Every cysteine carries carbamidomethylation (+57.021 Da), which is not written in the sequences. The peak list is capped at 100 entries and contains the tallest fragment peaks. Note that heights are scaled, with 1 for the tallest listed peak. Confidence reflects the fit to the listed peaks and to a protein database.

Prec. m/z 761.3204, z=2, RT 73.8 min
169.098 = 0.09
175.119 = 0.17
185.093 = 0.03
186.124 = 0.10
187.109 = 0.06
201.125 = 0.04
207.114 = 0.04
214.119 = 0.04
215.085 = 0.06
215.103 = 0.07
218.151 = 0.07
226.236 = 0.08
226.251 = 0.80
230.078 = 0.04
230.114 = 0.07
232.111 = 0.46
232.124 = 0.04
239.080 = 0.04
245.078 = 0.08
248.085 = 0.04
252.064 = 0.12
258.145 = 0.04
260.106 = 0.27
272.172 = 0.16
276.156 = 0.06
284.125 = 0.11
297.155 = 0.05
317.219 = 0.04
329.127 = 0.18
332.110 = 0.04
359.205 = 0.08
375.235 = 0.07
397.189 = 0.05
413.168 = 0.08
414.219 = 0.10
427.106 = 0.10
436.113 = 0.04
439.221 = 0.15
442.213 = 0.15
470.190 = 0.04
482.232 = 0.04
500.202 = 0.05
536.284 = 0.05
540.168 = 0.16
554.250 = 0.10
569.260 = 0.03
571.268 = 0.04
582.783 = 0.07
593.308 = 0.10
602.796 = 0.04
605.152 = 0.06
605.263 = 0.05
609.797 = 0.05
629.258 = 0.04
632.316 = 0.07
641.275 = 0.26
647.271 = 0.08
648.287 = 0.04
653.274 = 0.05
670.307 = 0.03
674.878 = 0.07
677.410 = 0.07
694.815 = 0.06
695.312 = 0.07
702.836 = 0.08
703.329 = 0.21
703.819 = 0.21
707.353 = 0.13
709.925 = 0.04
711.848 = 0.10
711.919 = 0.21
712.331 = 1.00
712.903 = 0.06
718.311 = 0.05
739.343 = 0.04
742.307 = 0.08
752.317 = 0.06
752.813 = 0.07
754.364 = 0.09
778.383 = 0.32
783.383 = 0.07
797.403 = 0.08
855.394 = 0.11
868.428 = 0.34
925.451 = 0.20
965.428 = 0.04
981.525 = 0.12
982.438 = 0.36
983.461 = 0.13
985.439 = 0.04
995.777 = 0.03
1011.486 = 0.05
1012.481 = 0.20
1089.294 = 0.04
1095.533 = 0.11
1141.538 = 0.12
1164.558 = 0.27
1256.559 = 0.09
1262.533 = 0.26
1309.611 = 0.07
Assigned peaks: 276.156 = y2; 439.221 = y3; 554.250 = y4; 641.275 = y5; 754.364 = y6; 982.438 = y8; 1095.533 = y9; 1262.533 = y10; 260.106 = b2; 427.106 = b3; 258.145 = y2-H2O; 965.428 = y8-NH3; 1164.558 = y10-H3PO4; 582.783 = y10-H3PO4 2+; 632.316 = y11-H3PO4 2+; 329.127 = b3-H3PO4; 442.213 = b4-H3PO4; 670.307 = b6-H3PO4; 783.383 = b7-H3PO4; 985.439 = b9-H3PO4; 232.111 = a2; 712.331 = parent-H3PO4 2+; 752.317 = parent-H2O 2+; 752.813 = parent-NH3 2+
Candidates, best first:
  CVS[Phospho]LNNLSDYEK [99%]
Mods: phosphorylation on S3
Elemental formula: C60H97N16O26PS
Error: +2.9 ppm
Share of listed intensity explained: 37%
Bond coverage: 8 of 11
Observed mass: 1520.626 Da
Residues the ladder does not order: C1-V2, E11-K12

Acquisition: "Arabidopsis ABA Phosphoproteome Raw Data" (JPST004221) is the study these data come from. Sample source (organism): Arabidopsis thaliana. Experimental condition: strain: Col-0; genotype: wild type; material: root; treatment: abscisic acid (ABA); dose: 50 µM; time: 0 min; extract: phosphopeptide enrichment (HAMMOC). The protease used was trypsin. The spectra come from Q Exactive, and fragmentation was by HCD.